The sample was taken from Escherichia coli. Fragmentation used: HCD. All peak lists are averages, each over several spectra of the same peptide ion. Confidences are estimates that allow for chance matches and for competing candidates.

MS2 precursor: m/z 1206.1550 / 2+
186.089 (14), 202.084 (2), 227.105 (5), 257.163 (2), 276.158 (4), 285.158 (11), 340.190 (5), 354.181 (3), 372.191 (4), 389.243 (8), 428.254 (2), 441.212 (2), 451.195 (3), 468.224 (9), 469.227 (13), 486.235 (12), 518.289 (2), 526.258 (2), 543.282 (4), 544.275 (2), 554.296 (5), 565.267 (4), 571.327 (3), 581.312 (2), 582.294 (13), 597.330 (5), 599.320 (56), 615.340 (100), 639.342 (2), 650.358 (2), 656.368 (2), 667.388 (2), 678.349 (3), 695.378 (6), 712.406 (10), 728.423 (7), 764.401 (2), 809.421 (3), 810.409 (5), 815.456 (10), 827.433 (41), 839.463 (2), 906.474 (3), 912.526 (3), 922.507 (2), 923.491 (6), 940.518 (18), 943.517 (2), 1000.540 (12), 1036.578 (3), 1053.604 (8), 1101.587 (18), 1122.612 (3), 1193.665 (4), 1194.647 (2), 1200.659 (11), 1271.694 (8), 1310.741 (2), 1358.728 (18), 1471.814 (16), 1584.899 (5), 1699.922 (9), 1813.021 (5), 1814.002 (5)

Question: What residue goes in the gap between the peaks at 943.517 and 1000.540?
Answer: The gap comes to 57.023. The residue that fits is glycine (G), residue mass 57.021.

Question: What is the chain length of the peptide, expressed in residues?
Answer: It has 23 residues.

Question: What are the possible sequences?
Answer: (+57.02)-AGVSNLLDILSAVTGQSIPELEK
Est. probability: 0.99

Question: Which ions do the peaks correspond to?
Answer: 276.158 is y2, 389.243 is y3, 518.289 is y4, 615.340 is y5, 728.423 is y6, 815.456 is y7, 943.517 is y8, 1000.540 is y9, 1101.587 is y10, 1200.659 is y11, 1271.694 is y12, 1358.728 is y13, 1471.814 is y14, 1584.899 is y15, 1699.922 is y16, 1813.021 is y17, 186.089 is b2, 285.158 is b3, 372.191 is b4, 486.235 is b5, 599.320 is b6, 712.406 is b7, 827.433 is b8, 940.518 is b9, 1053.604 is b10, 1310.741 is b13, 597.330 is y5-H2O, 354.181 is b4-H2O, 468.224 is b5-H2O, 581.312 is b6-H2O, 582.294 is b6-NH3, 695.378 is b7-NH3, 809.421 is b8-H2O, 810.409 is b8-NH3, 922.507 is b9-H2O, 923.491 is b9-NH3, 1036.578 is b10-NH3, 1193.665 is b12-H2O, 1194.647 is b12-NH3, 257.163 is a3, 571.327 is a6, 912.526 is a9, 202.084 is int. SN, 227.105 is int. PE, 340.190 is int. IPE, 428.254 is int. SNLL, 469.227 is int. PELE, 1814.002 is y17 isotope

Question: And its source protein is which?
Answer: Tryptophan--tRNA ligase (trpS, P00954), residues 241 to 263.

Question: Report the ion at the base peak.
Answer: m/z: 615.340 | Ion: y5 | Description: the last 5 residues (PELEK), charge 1+

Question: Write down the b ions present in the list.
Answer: b2, b3, b4, b5, b6, b7, b8, b9, b10 and b13.